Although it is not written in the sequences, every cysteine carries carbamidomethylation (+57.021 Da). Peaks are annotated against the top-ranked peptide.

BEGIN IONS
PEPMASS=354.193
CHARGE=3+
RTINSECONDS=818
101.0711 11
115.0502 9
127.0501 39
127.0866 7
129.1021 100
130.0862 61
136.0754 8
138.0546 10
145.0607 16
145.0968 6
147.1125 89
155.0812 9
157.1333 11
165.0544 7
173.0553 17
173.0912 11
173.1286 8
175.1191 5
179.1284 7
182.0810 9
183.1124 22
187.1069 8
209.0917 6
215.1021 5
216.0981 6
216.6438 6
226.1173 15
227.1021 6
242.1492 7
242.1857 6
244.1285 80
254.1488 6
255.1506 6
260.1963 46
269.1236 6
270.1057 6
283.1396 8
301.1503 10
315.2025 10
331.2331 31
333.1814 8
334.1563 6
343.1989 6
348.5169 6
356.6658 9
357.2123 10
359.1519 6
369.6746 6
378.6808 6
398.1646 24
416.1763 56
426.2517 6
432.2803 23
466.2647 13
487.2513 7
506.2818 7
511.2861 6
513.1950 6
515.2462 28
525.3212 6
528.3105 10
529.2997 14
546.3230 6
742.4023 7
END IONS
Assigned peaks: 147.1125 (y(1)+ +K) | 260.1963 (y(2)+ +I) | 331.2331 (y(3)+ +A) | 432.2803 (y(4)+ +T) | 216.6438 (y(4)++) | 546.3230 (y(5)+ +N) | 173.0553 (b(2)+ +GD) | 301.1503 (b(3)+ +K) | 416.1763 (b(4)+ +D) | 515.2462 (b(5)+ +V) | 129.1021 (y(1)-H2O+) | 130.0862 (y(1)-NH3+) | 242.1857 (y(2)-H2O+) | 528.3105 (y(5)-H2O+) | 529.2997 (y(5)-NH3+) | 742.4023 (y(7)-H2O+) | 283.1396 (b(3)-H2O+) | 398.1646 (b(4)-H2O+) | 356.6658 (b(7)-H2O++) | 145.0607 (a(2)+) | 487.2513 (a(5)+) | 348.5169 (precursor-NH3+++) | 145.0968 (internal TA-CO) | 155.0812 (internal TA-H2O) | 173.0912 (internal TA) | 187.1069 (internal DV-CO) | 215.1021 (internal DV) | 216.0981 (internal NT) | 244.1285 (internal DK) | 343.1989 (internal KDV)
Match: GDKDVNTAIK (99%)
Mods: none
Calculated mass: 1059.5560 Da
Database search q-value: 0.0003
Neutral mass: 1059.557 Da

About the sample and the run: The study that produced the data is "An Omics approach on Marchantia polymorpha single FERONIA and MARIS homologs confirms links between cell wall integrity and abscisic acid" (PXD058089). Species sampled: Marchantia polymorpha. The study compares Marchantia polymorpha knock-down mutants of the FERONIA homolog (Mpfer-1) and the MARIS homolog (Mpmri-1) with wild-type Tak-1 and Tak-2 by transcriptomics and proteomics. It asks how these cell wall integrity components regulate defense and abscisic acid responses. Experimental condition: run type: fraction series; material: thallus with rhizoids; pooled conditions: Tak-1, Tak-2, Mpfer-1, Mpmri-1; extract: strong cation exchange fractionation; fraction: SCX fraction 5. Cleavage enzyme: trypsin. How were the spectra acquired? On Q Exactive Plus, using HCD.